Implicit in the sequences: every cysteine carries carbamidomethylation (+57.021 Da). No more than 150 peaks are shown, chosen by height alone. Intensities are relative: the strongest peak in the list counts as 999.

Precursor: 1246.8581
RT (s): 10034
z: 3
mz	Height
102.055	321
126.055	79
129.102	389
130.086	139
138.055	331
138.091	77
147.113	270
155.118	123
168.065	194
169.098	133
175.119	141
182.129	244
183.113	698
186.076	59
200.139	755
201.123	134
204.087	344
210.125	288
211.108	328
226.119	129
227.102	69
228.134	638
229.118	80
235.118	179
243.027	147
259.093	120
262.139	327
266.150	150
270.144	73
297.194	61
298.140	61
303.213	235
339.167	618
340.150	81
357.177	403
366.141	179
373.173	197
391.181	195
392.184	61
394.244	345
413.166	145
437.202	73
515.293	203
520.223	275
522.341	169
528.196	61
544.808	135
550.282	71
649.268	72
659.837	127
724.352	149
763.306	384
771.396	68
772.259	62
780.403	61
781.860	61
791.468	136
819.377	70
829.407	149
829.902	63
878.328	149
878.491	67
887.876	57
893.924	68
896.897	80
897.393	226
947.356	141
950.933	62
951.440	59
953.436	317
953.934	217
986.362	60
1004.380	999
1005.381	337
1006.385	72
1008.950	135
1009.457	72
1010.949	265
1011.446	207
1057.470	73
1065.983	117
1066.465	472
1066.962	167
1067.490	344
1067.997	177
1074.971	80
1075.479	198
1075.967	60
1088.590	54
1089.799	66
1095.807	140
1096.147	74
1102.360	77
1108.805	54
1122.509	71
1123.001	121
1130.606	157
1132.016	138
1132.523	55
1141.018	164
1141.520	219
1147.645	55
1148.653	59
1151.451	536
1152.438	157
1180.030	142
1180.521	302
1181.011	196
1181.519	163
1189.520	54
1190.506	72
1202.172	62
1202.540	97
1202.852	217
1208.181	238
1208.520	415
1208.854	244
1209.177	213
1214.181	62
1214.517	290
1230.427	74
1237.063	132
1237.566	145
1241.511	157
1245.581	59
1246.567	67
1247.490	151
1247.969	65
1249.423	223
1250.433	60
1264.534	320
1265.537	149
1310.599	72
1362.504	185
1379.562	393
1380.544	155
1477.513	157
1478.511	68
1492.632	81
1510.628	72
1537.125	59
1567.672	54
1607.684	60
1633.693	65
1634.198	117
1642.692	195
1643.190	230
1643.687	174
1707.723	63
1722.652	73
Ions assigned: 147.113 y1, 262.139 y2, 391.181 y3, 520.223 y4, 649.268 y5, 763.306 y6, 878.328 y7, 1102.360 y9, 1249.423 y10, 1362.504 y11, 1477.513 y12, 228.134 b2, 357.177 b3, 878.491 b8, 1147.645 b11, 780.403 b15++, 1074.971 b20++, 129.102 y1-H2O, 130.086 y1-NH3, 373.173 y3-H2O, 947.356 y8-H3PO4, 1004.380 y9-H3PO4, 1151.451 y10-H3PO4, 1264.534 y11-H3PO4, 1379.562 y12-H3PO4, 1492.632 y13-H3PO4, 1607.684 y14-H3PO4, 1642.692 y30-H3PO4++, 210.125 b2-H2O, 211.108 b2-NH3, 339.167 b3-H2O, 340.150 b3-NH3, 437.202 b4-NH3, 515.293 b10-NH3++, 1130.606 b11-NH3, 771.396 b15-H2O++, 829.407 b16-NH3++, 893.924 b17-NH3++, 950.933 b18-H2O++, 1008.950 b19-NH3++, 1065.983 b20-H2O++, 1066.465 b20-NH3++, 1122.509 b21-H2O++, 1123.001 b21-NH3++, 1180.030 b22-H2O++, 1180.521 b22-NH3++, 1237.063 b23-NH3++, 1310.599 b24-NH3++, 1537.125 b28-NH3++, 200.139 a2, 1214.181 parent-H3PO4+++, 169.098 int PA, 201.123 int VE-CO, 227.102 int EP, 229.118 int VE, 259.093 int EE, 266.150 int PPA, 270.144 int PAT, 297.194 int PAK, 298.140 int PAE, 394.244 int PPAK, 413.166 int PAED, 522.341 int PPAKK, 528.196 int PAEDD, 102.055 E immonium, 392.184 y3 isotope, 829.902 b16-NH3++ isotope, 951.440 b18-H2O++ isotope, 1005.381 y9-H3PO4 isotope, 1006.385 y9-H3PO4 2nd isotope, 1009.457 b19-NH3++ isotope, 1066.962 b20-NH3++ isotope, 1075.479 b20++ isotope, 1148.653 b11 isotope, 1237.566 b23-NH3++ isotope, 1250.433 y10 isotope, 1265.537 y11-H3PO4 isotope, 1478.511 y12 isotope, 1643.190 y30-H3PO4++ isotope, 1643.687 y30-H3PO4++ 2nd isotope
Candidates:
* QVEPPAKKPATPAEDDEDDDIDLFGS(+79.97)DNEEEDK (90%)
Modified residues: phosphorylation on S26 | Formula: C153H233N38O69P | Mass error: -2.8 ppm | Backbone bonds with an ion: 17 of 32 | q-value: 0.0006 | Precursor neutral mass: 3737.552 Da | Order not fixed by the main ion series: Q1-V2, P4-K8, P9-T11, P12-D15, D16-D20, G25-S26

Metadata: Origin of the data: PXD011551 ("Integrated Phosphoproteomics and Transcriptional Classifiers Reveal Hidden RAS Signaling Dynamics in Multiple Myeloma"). Taxonomy: Homo sapiens. Phosphoproteomics of human multiple myeloma cell lines to study RAS-related signaling. Here two lines, MM.1S and AMO-1, are profiled in three biological replicates each, label-free. The sample: health: multiple myeloma; strain: AMO-1; extract: phosphopeptide enrichment (Fe3+-IMAC). Digested with trypsin. Fragment spectra were generated by HCD and measured on Q Exactive Plus.